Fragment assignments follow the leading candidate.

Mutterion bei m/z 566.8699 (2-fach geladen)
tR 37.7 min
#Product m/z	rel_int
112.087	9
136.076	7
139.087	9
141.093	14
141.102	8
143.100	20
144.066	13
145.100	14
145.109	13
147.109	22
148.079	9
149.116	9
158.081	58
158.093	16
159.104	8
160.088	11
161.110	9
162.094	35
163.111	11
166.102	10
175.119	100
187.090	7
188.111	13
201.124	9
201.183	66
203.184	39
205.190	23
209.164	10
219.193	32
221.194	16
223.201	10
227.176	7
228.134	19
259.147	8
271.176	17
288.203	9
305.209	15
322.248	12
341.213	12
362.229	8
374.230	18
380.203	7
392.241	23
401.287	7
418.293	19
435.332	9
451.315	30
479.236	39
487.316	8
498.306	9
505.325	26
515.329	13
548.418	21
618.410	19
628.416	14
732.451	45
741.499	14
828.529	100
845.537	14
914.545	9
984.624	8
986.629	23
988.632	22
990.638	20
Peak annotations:
112.087 → Imm-R-NH3
158.093 → y1-NH3
175.119 → y1
271.176 → y2-NH3
288.203 → y2
305.209 → tag ion
392.241 → b1
401.287 → y3
487.316 → b2-H2O
498.306 → y4-NH3
505.325 → b2
515.329 → y4
618.410 → b3
628.416 → y5
732.451 → b4
741.499 → y6
828.529 → b5-NH3
845.537 → b5
Sequence: [iTRAQ8plex]-SLLNLLR, 99%
Elemental formula: C44[13C]7H93N14[15N]O13 | Matched intensity: 37% | From protein: Urease accessory protein UreF (ureF, B0JS46) | Protein positions: 105-111 | Species: Microcystis aeruginosa | Observed mass: 1131.725 Da | Order taken from the database: none

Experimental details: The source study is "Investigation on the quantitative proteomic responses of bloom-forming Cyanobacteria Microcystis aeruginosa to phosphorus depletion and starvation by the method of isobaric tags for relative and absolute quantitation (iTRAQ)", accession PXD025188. The sample was sourced from Microcystis aeruginosa. Conditions of this sample: strain: FACHB-905; material: cells; medium: BG-11 with varied phosphorus; time: 7 days; mixed conditions: phosphorus 5.4 mg/L (2 replicates), 0.054 mg/L (3 replicates), 0 mg/L (3 replicates); fraction: SCX fraction 5. Protease for the digest: trypsin. Setup: Q Exactive HF, HCD.